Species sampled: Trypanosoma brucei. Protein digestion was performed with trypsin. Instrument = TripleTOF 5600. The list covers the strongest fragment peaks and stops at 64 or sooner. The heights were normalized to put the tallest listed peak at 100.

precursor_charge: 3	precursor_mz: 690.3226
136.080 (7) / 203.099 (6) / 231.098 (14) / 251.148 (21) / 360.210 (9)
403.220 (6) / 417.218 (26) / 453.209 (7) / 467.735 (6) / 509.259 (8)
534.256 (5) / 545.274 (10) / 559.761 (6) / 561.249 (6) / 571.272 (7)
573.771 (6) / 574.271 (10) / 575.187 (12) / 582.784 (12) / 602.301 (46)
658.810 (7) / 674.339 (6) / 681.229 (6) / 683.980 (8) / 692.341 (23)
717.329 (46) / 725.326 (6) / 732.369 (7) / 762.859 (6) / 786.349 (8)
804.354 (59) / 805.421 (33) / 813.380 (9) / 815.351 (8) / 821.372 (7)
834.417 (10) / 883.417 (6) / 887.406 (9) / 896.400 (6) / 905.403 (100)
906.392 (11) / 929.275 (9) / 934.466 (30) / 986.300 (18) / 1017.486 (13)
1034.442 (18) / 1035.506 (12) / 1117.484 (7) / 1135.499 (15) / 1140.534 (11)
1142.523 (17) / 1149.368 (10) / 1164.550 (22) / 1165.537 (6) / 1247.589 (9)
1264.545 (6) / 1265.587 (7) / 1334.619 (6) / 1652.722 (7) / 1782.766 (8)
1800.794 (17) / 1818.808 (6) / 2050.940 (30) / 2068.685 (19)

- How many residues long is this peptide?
  It has 20 residues.

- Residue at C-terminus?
  Arginine, i.e. R.

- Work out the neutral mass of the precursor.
  2067.946 Da [(m/z − 1.00728) × 3].

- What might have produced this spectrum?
  LHPDATGLETETSDGQGGQR (prob. 99%)

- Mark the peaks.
  231.10: int ET, 251.15: b2, 403.22: b8(2+), 417.22: y4, 453.21: y9(2+), 467.74: b9(2+), 509.26: b10-H2O(2+), 545.27: y5, 573.77: b11-H2O(2+), 582.78: b11(2+), 602.30: y6, 692.34: b7, 717.33: y7, 725.33: b14-H2O(2+), 762.86: b15(2+), 786.35: y8-H2O, 804.35: y8, 805.42: b8, 887.41: y9-H2O, 905.40: y9, 934.47: b9, 1017.49: b10-H2O, 1034.44: y10, 1035.51: b10, 1117.48: y11-H2O, 1135.50: y11, 1164.55: b11, 1247.59: b12-H2O, 1264.55: y12, 1265.59: b12, 1334.62: b13-H2O, 1652.72: b16, 1800.79: y18-H2O, 1818.81: y18

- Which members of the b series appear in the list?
  b2, b7, b8, b9, b10, b11, b12, b15 and b16.